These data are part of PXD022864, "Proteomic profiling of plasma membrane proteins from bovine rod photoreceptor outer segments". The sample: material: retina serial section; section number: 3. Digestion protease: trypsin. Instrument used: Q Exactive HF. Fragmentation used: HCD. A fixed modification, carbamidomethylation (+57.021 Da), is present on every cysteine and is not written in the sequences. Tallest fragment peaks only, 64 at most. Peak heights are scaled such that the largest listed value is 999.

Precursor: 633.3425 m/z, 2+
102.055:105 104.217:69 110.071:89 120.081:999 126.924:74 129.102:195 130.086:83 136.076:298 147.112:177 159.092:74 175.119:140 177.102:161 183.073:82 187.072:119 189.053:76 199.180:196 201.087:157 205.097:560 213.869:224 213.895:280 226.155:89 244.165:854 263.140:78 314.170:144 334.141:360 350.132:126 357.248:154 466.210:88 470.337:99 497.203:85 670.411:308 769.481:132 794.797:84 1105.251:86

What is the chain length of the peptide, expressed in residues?
11 amino acid residues.

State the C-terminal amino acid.
It is lysine (K).

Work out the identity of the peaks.
y(1) at 147.112, y(2) at 244.165, y(3) at 357.248, y(4) at 470.337, y(6) at 670.411, y(7) at 769.481, b(2) at 205.097, b(3) at 334.141, b(4) at 497.203, y(1)-H2O at 129.102, y(1)-NH3 at 130.086, y(2)-H2O at 226.155, a(2) at 177.102, int. GE at 187.072, int. AE at 201.087, int. YV at 263.140, int. AEI at 314.170, int. GEY at 350.132, imm E at 102.055, imm F at 120.081, imm Y at 136.076

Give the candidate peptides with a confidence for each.
1. FGEYVAEILPK (confidence 0.99)

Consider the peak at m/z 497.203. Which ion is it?
m/z 497.203, ion b(4), the first 4 residues (FGEY), charge 1+.

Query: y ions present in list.
y1, y2, y3, y4, y6 and y7.

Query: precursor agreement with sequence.
Theoretical m/z = 633.3424, thus error = +0.1 ppm.

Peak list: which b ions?
b2, b3 and b4.